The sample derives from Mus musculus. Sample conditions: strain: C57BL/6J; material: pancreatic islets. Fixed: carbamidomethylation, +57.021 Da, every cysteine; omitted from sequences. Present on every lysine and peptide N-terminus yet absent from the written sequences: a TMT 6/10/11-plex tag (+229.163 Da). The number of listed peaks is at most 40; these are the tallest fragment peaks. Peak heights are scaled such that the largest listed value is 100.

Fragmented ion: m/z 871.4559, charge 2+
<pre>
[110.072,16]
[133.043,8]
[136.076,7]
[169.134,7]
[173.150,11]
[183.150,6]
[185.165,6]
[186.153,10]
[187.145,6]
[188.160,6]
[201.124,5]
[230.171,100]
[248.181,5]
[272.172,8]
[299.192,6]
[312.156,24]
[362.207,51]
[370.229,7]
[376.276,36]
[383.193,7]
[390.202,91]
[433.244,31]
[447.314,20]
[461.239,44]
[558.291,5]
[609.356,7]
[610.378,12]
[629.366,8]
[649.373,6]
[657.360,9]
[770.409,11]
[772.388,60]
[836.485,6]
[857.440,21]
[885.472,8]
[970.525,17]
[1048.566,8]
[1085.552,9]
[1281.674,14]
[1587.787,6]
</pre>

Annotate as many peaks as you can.
376.276 is y1 | 447.314 is y2 | 610.378 is y3 | 770.409 is y4 | 857.440 is y5 | 970.525 is y6 | 1085.552 is y7 | 1281.674 is y9 | 390.202 is b1 | 461.239 is b2 | 558.291 is b3 | 657.360 is b4 | 772.388 is b5 | 885.472 is b6 | 362.207 is a1 | 433.244 is a2 | 629.366 is a4 | 201.124 is internal IS | 312.156 is internal PVN[+0.9840] | 383.193 is internal APVN[+0.9840] | 133.043 is imm C(cam) | 136.076 is imm Y | 230.171 is whole tag

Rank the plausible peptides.
CAPVN[+0.9840]ISCYAK [0.99]

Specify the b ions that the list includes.
b1, b2, b3, b4, b5 and b6.

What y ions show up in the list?
y1, y2, y3, y4, y5, y6, y7 and y9.